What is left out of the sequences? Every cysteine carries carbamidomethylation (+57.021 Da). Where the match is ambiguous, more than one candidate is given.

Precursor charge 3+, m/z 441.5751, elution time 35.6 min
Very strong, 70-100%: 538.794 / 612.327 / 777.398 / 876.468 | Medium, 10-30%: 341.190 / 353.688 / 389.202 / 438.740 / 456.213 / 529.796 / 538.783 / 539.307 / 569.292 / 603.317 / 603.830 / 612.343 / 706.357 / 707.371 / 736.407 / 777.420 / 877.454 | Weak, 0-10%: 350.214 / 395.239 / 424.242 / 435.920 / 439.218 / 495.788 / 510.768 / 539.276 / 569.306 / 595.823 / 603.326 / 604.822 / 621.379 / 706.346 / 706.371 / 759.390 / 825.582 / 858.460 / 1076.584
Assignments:
538.794 → y10^2
777.398 → y7
612.327 → y11^2
876.468 → y8
706.357 → y6
389.202 → y7^2
438.740 → y8^2
353.688 → y6^2
736.407 → b7-H2O
529.796 → y10-H2O^2
341.190 → y3
456.213 → y4
569.306 → y5
603.326 → y11-H2O^2
858.460 → y8-H2O
1076.584 → y10
759.390 → y7-H2O
Peptide candidates:
1. VFSIVAHIDHGK, 0.99
Modified residues: none; Chemical formula: C61H95N17O16; Calculated mass: 1321.7143 Da; Precursor mass error: -8.2 ppm; Bond coverage: 8 of 11; Organism: Candidatus Lokiarchaeum; Precursor neutral mass: 1321.703 Da; Order taken from the database: S3-I4, H10-K12

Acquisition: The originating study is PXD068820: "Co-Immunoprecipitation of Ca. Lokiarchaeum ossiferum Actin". Source species: Candidatus Lokiarchaeum ossiferum. Conditions of this sample: material: formaldehyde-crosslinked cell lysate; treatment: anti-Lokiactin antibody pull-down; extract: immunoprecipitation, on-bead digest. Enzymatic digestion was performed using trypsin. MS used: timsTOF HT.